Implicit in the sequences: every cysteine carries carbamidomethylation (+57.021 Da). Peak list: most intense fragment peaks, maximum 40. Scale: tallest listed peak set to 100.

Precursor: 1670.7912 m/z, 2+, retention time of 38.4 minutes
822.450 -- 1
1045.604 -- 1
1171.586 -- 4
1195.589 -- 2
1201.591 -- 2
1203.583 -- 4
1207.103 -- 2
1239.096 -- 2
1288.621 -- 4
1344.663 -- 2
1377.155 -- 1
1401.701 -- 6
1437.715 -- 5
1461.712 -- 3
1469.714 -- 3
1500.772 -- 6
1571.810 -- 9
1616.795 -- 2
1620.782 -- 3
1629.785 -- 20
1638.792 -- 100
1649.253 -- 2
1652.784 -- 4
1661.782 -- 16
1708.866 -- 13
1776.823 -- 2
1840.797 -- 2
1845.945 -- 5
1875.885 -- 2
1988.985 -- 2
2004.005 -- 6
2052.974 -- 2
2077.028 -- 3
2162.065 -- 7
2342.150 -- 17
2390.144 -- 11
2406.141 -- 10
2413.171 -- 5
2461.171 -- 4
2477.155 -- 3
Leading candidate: GMVDSVFQAPM(ox)GTGTHHAVLSSYEYVSQGLR (85%); alternatively GM(ox)VDSVFQAPMGTGTHHAVLSSYEYVSQGLR (5%)
Too few site-determining ions to place the modification firmly.
Elemental formula: C145H222N40O47S2; Calculated mass: 3339.5652 Da; Neutral mass: 3339.568 Da
Peak identities (first sequence): 822.45 y_7 | 1171.59 y_22-CH4SO++ | 1201.59 y_10 | 1203.58 y_22++ | 1207.10 y_23-CH4SO++ | 1239.10 y_23++ | 1288.62 y_11 | 1401.70 y_12 | 1437.72 y_27-CH4SO++ | 1469.71 y_27++ | 1500.77 y_13 | 1571.81 y_14 | 1638.79 precursor-CH4SO++ | 1661.78 precursor-H2O++ | 1708.87 y_15 | 1776.82 b_18-CH4SO | 1840.80 b_18 | 1845.95 y_16 | 1875.89 b_19-CH4SO | 2004.01 y_18 | 2052.97 b_20 | 2162.07 y_20 | 2342.15 y_22-CH4SO | 2406.14 y_22

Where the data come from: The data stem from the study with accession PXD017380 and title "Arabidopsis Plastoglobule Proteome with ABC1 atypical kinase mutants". The sample was sourced from Arabidopsis thaliana. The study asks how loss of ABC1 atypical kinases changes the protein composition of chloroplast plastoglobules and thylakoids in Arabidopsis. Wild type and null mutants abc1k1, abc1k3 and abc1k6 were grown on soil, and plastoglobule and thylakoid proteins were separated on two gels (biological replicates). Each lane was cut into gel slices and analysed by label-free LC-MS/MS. Conditions of this sample: strain: Col-0; time: 2.5 weeks growth; medium: soil, 16 hour photoperiod. Protease: trypsin. The data come from Q Exactive.